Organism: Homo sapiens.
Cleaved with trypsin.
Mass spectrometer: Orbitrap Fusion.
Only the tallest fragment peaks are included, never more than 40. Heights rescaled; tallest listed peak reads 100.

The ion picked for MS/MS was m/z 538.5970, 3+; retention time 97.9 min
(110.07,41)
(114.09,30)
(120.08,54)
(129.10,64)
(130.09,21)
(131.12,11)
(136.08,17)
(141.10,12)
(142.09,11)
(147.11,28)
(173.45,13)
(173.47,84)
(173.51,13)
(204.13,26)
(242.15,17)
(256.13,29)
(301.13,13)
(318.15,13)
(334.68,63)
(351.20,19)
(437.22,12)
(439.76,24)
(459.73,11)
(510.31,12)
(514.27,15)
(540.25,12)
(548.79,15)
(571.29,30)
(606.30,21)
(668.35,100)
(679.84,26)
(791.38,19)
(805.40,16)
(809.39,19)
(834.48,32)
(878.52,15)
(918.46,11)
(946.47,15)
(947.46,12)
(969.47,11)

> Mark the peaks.
mz,ion
147.11,y(1)
204.13,y(2)
351.20,y(3)
514.27,y(4)
571.29,y(5)
668.35,y(6)
334.68,y(6)^2
805.40,y(7)
548.79,y(9)^2
606.30,y(10)^2
679.84,y(11)^2
142.09,b(1)
256.13,b(2)
809.39,b(6)
129.10,y(1)-H2O
130.09,y(1)-NH3
791.38,b(6)-H2O
114.09,a(1)
301.13,internal YH
318.15,internal PGY
110.07,imm. H
120.08,imm. F
136.08,imm. Y

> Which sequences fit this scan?
[+27.9949]-INFDKYHPGYFGK, fairly high

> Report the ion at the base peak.
m/z 668.35 is labelled y(6), which refers to the last 6 residues (PGYFGK), charge 1+.

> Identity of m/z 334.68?
m/z 334.68 is labelled y(6)^2, which refers to the last 6 residues (PGYFGK), charge 2+.